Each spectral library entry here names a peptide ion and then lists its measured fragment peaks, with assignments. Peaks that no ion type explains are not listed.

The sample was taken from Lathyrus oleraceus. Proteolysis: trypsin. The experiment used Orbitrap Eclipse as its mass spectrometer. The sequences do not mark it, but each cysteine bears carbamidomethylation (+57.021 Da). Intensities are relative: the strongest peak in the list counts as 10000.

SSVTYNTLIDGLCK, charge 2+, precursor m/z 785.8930
- 129.1018 | 10000 y1-H2O+
- 136.0753 | 9940 imm. Y
- 256.1295 | 8742 b3-H2O+
- 592.2793 | 8705 y5+
- 477.2481 | 7436 y4+
- 307.1439 | 6747 y2+
- 919.4867 | 6254 y8+
- 375.1863 | 5392 b4+
- 1033.5393 | 5271 y9+
- 818.4419 | 5132 y7+
- 357.1771 | 4823 b4-H2O+
- 705.3596 | 4744 y6+
- 1196.6096 | 3746 y10+
- 175.0712 | 3005 b2+
- 147.1121 | 2765 y1+
- 286.1384 | 2105 IDG internal
- 520.2475 | 1971 b5-H2O+
Certainty: 0.99

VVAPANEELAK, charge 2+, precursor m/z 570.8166
- 436.2299 | 10000 y8++
- 871.4498 | 8477 y8+
- 171.1491 | 7222 a2+
- 942.4857 | 5981 y9+
- 199.1439 | 5156 b2+
- 774.3978 | 3037 y7+
- 471.7486 | 2961 y9++
- 703.3615 | 1738 y6+
- 270.1811 | 1326 b3+
- 541.2250 | 897 PANEE internal
- 141.1020 | 888 AP-CO internal
- 654.3093 | 770 PANEEL internal
- 169.0970 | 640 AP internal
- 460.2776 | 615 y4+
- 143.1178 | 609 VA-CO internal
- 129.1019 | 608 y1-H2O+
- 412.1831 | 512 PANE internal
- 147.1127 | 477 y1+
- 589.3187 | 471 y5+
- 331.2343 | 446 y3+
- 1041.5500 | 425 y10+
- 283.1402 | 367 PAN internal
- 218.1503 | 300 y2+
- 924.4738 | 271 y9-H2O+
- 130.0858 | 253 y1-NH3+
- 373.1351 | 244 NEE internal
- 171.1132 | 241 VA internal
- 463.2354 | 227 y9-NH3++
- 84.0805 | 209 imm. K-NH3
- 427.7151 | 209 y8-NH3++
- 86.0962 | 188 imm. L/I
- 240.1341 | 186 APA internal
- 853.4368 | 161 y8-H2O+
- 686.3368 | 148 y6-NH3+
Certainty: 0.99

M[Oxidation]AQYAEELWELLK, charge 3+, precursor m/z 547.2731
- 688.4017 | 10000 y5+
- 347.1383 | 4819 b3+
- 510.2015 | 4150 b4+
- 801.4851 | 4087 y6+
- 502.3235 | 3621 y4+
- 159.0912 | 3499 imm. W
- 429.2132 | 3010 ELW internal
- 930.5258 | 2566 y7+
- 316.1292 | 2534 WE internal
- 373.2809 | 2322 y3+
- 839.3218 | 2242 b7+
- 260.1969 | 2179 y2+
- 581.2385 | 2145 b5+
- 710.2806 | 1887 b6+
- 147.1126 | 1827 y1+
- 482.2064 | 1270 a4+
- 219.0797 | 1260 b2+
- 102.0547 | 1179 imm. E
- 1059.5665 | 1097 y8+
- 542.2969 | 1083 LWEL internal
- 336.1920 | 1064 y5-NH3++
- 130.0858 | 1038 y1-NH3+
- 136.0754 | 1028 imm. Y
- 129.1018 | 928 y1-H2O+
- 484.3127 | 881 y4-H2O+
- 300.1707 | 861 LW internal
- 446.2029 | 765 b4-CH4SO+
- 912.5152 | 758 y7-H2O+
- 241.0817 | 723 EE-H2O internal
- 952.4041 | 683 b8+
- 646.2835 | 660 b6-CH4SO+
- 259.0923 | 645 EE internal
- 775.3249 | 620 b7-CH4SO+
- 517.2407 | 615 b5-CH4SO+
- 493.1795 | 587 b4-NH3+
- 283.1402 | 565 b3-CH4SO+
- 363.1661 | 476 AQY internal
- 201.0873 | 460 AE internal
- 821.3109 | 431 b7-H2O+
- 558.2523 | 413 EELW internal
- 191.0845 | 413 a2+
- 564.2147 | 405 b5-NH3+
- 553.2422 | 399 a5+
- 692.2717 | 388 b6-H2O+
- 411.2034 | 383 ELW-H2O internal
Certainty: 0.99